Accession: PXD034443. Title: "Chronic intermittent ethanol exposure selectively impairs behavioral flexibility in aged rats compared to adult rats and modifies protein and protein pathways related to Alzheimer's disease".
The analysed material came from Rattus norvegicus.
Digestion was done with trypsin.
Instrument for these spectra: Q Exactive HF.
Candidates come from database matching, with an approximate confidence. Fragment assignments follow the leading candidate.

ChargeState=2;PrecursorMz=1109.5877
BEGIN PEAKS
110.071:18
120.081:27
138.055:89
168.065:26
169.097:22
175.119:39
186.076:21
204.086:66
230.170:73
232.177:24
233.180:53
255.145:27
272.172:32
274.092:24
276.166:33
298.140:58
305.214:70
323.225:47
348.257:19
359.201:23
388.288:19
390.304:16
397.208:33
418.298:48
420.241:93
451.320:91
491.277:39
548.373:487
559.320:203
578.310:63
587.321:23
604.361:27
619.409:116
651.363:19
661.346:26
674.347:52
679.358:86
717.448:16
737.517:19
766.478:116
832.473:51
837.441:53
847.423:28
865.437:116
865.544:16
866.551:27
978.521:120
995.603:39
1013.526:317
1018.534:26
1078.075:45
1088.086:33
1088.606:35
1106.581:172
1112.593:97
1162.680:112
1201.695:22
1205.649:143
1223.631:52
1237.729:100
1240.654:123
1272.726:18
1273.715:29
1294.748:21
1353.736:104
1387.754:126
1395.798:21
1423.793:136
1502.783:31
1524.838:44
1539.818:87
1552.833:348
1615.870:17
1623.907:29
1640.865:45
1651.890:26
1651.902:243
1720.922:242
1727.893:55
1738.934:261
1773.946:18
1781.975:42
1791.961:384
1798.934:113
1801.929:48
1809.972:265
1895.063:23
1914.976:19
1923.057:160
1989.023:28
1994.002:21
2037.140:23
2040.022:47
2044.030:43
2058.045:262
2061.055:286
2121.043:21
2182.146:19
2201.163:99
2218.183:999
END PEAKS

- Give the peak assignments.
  [(175.119, "y1"), (272.172, "y2"), (359.201, "y3"), (559.320, "y5"), (674.347, "y6"), (1013.526, "y9"), (1112.593, "y10"), (1240.654, "y11"), (1353.736, "y12"), (1539.818, "y13"), (1640.865, "y14"), (1727.893, "y15"), (1798.934, "y16"), (420.241, "b1"), (491.277, "b2"), (578.310, "b3"), (679.358, "b4"), (865.437, "b5"), (978.521, "b6"), (1106.581, "b7"), (1205.649, "b8"), (255.145, "y2-NH3"), (1223.631, "y11-NH3"), (661.346, "b4-H2O"), (847.423, "b5-H2O"), (651.363, "a4"), (837.441, "a5"), (305.214, "intact tag")]

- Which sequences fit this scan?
  (+304.21)-DASTWIQVPLEDTVSPR
Certainty: 99%

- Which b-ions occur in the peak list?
  b1, b2, b3, b4, b5, b6, b7 and b8.